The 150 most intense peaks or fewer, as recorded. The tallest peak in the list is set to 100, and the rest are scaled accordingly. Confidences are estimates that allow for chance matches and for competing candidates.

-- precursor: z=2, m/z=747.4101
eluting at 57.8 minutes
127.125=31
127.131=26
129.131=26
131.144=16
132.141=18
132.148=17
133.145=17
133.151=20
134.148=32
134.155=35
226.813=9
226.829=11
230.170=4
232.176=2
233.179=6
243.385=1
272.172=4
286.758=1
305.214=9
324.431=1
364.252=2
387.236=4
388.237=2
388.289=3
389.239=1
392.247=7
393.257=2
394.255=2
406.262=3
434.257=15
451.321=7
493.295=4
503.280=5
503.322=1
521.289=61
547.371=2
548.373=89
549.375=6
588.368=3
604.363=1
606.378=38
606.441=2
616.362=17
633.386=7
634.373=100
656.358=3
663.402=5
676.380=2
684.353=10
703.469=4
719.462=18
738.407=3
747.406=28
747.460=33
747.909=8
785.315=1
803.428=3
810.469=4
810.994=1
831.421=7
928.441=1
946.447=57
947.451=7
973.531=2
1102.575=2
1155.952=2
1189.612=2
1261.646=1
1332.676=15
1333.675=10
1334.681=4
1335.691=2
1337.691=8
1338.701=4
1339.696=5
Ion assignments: y1 = 451.32 | y2 = 548.37 | y3 = 663.40 | y4 = 810.47 | y5 = 973.53 | y6 = 1102.58 | b1 = 392.25 | b2 = 521.29 | b3 = 684.35 | b4 = 831.42 | b5 = 946.45 | b2-H2O = 503.28 | b5-H2O = 928.44 | a1 = 364.25 | a2 = 493.30 | a3 = 656.36 | a4 = 803.43 | precursor-H2O++ = 738.41 | precursor++ = 747.41 | intact tag = 305.21 | reporter = 127.13 | reporter = 127.13 | reporter = 129.13 | reporter = 131.14 | reporter = 132.14 | reporter = 132.15 | reporter = 133.15 | reporter = 133.15 | reporter = 134.15 | reporter = 134.16 | y2 isotope = 549.38 | precursor++ isotope = 747.91 | b5 isotope = 947.45
First choice: (+304.21)-SEYFDPK(+304.21)
Reliability: confident
Could also be: none close
Mods: a TMTpro tag on the N-terminus and a TMTpro tag on K7
Elemental formula: C57[13C]14H106N10[15N]4O20
Calculated mass: 1492.8059 Da
Bonds covered: 6 of 6
Protein: EVE domain-containing protein (Bd1315, Q6MNE3)
Taxon: Bdellovibrio bacteriovorus
Observed mass: 1492.806 Da
Order not shown by the fragments: none

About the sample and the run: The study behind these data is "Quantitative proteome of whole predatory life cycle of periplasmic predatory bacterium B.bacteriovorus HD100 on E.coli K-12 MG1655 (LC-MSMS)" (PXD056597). Sample: Bdellovibrio bacteriovorus HD100. Recorded for this sample: strain: HD100 and K-12 MG1655; material: cell pellet; genotype: wild type; medium: Ca/HEPES buffer. Peptides were generated by digestion with trypsin. Note that the instrument was Orbitrap Fusion Lumos.